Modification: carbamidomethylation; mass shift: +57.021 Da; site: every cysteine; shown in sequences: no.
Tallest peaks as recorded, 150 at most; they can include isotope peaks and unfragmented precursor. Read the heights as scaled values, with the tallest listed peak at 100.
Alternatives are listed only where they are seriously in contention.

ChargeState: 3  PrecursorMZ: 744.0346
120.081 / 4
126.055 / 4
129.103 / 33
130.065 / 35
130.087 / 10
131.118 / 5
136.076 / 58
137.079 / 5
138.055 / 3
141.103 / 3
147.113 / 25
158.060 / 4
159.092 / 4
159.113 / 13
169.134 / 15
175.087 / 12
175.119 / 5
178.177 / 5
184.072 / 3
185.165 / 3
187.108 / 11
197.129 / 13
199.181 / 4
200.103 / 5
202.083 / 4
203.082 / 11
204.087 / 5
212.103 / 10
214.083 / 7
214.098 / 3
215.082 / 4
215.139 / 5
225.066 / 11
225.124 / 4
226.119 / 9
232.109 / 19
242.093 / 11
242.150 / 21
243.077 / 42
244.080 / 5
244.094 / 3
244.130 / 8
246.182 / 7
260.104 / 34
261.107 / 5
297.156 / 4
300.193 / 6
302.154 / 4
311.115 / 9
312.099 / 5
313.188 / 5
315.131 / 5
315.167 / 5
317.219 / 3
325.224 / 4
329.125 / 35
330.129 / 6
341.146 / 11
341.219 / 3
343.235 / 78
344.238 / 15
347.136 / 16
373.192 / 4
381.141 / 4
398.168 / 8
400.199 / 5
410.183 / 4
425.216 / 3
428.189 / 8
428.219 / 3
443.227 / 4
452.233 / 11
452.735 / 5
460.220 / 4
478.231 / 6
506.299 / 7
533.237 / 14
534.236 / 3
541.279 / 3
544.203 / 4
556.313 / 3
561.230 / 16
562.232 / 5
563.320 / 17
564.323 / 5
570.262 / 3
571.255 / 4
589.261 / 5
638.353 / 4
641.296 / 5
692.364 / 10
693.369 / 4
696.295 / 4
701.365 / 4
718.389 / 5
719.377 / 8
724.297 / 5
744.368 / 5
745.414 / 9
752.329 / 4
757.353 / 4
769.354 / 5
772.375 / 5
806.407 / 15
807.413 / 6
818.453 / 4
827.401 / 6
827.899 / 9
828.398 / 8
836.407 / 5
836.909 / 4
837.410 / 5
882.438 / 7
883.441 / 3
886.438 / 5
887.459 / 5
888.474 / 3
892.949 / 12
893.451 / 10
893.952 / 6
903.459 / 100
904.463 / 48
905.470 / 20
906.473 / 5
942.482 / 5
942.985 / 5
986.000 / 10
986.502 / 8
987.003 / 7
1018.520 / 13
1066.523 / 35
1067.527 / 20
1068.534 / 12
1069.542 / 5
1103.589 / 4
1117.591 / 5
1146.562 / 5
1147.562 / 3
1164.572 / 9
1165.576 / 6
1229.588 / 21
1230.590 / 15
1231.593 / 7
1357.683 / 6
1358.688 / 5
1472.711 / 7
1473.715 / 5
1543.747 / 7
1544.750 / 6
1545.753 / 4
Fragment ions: [(147.113, "y1+ +K"), (246.182, "y2+ +V"), (343.235, "y3+ +P"), (506.299, "y4+ +Y"), (563.320, "y5+ +G"), (692.364, "y6+ +E"), (806.407, "y7+ +N"), (903.459, "y8+ +P"), (452.233, "y8++"), (1066.523, "y9+ +Y"), (1229.588, "y10+ +Y"), (1357.683, "y11+ +K"), (1472.711, "y12+ +D"), (1543.747, "y13+ +A"), (772.375, "y13++"), (836.407, "y14++ +Q"), (892.949, "y15++ +L"), (942.482, "y16++ +V"), (986.000, "y17++ +S"), (260.104, "b2+ +GW[Oxidation]"), (347.136, "b3+ +S"), (1164.572, "b10+"), (129.103, "y1-H2O+"), (130.087, "y1-NH3+"), (325.224, "y3-H2O+"), (886.438, "y8-NH3+"), (443.227, "y8-H2O++"), (827.401, "y14-H2O++"), (827.899, "y14-NH3++"), (242.093, "b2-H2O+"), (329.125, "b3-H2O+"), (541.279, "b5-H2O+"), (1146.562, "b10-H2O+"), (232.109, "a2+"), (159.113, "internal SV-CO"), (169.134, "internal PV-CO"), (187.108, "internal SV"), (197.129, "internal PV"), (200.103, "internal QA"), (212.103, "internal PN"), (242.150, "internal LQ"), (244.094, "internal NE"), (244.130, "internal DK"), (300.193, "internal SVL"), (313.188, "internal LQA"), (315.131, "internal QAD"), (315.167, "internal ADK"), (341.146, "internal PNE"), (341.219, "internal VLQ"), (398.168, "internal PNEG"), (428.219, "internal LQAD"), (478.231, "internal ADKY"), (561.230, "internal PNEGY"), (570.262, "internal DKYY"), (136.076, "Imm-Y"), (159.092, "Imm-W"), (137.079, "Imm-Y 13C"), (261.107, "b2+ 13C"), (330.129, "b3-H2O+ 13C"), (344.238, "y3+ 13C"), (452.735, "y8++ 13C"), (562.232, "internal PNEGY 13C"), (564.323, "y5+ 13C"), (693.369, "y6+ 13C"), (807.413, "y7+ 13C"), (828.398, "y14-NH3++ 13C"), (836.909, "y14++ 13C"), (837.410, "y14++ 13C2"), (893.451, "y15++ 13C"), (893.952, "y15++ 13C2"), (904.463, "y8+ 13C"), (905.470, "y8+ 13C2"), (906.473, "y8+ 13C3"), (942.985, "y16++ 13C"), (986.502, "y17++ 13C"), (987.003, "y17++ 13C2"), (1067.527, "y9+ 13C"), (1068.534, "y9+ 13C2"), (1069.542, "y9+ 13C3"), (1147.562, "b10-H2O+ 13C"), (1165.576, "b10+ 13C"), (1230.590, "y10+ 13C"), (1231.593, "y10+ 13C2"), (1358.688, "y11+ 13C"), (1473.715, "y12+ 13C"), (1544.750, "y13+ 13C"), (1545.753, "y13+ 13C2")]
Proposed sequence: GW[Oxidation]SVLQADKYYPNEGYPVK
Certainty: 75%
Close rivals: none
Observed mass: 2229.082 Da

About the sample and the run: Digestion protease: trypsin. Tandem mass spectra were obtained on Orbitrap Fusion Lumos by means of HCD fragmentation.